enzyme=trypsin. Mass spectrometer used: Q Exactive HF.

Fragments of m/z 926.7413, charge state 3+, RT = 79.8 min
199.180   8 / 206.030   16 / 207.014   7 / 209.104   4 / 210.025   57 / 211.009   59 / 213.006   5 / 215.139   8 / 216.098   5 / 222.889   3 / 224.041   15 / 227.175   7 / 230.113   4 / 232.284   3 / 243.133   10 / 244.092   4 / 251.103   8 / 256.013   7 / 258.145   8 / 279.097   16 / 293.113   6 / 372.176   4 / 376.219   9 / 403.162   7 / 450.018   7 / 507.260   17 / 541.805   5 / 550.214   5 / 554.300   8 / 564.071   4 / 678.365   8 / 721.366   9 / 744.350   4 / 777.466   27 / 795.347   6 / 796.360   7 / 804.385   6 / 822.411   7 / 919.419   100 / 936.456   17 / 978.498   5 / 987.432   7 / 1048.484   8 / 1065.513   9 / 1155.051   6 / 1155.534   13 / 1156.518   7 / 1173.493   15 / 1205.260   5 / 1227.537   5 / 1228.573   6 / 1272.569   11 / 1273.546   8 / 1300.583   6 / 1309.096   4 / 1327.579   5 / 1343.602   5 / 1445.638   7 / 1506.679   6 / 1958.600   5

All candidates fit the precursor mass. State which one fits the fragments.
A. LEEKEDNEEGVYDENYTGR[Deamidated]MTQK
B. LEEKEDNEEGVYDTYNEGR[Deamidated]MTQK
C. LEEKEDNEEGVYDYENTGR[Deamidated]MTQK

Chosen: C (LEEKEDNEEGVYDYENTGR[Deamidated]MTQK).

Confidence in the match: 90%
Peak labels:
| m/z | ion |
|---|---|
| 919.42 | y8-NH3 |
| 507.26 | y4 |
| 936.46 | y8 |
| 1173.49 | b10 |
| 1272.57 | b11 |
| 243.13 | b2 |
| 376.22 | y3 |
| 721.37 | y6 |
| 1065.51 | y9 |
| 258.15 | y2-NH3 |
| 215.14 | a2 |
| 1048.48 | y9-NH3 |
| 822.41 | y7 |
| 987.43 | b8 |
| 1228.57 | y10 |
| 1506.68 | y12 |
| 1343.60 | y11 |
| 744.35 | b6 |
| 372.18 | b3 |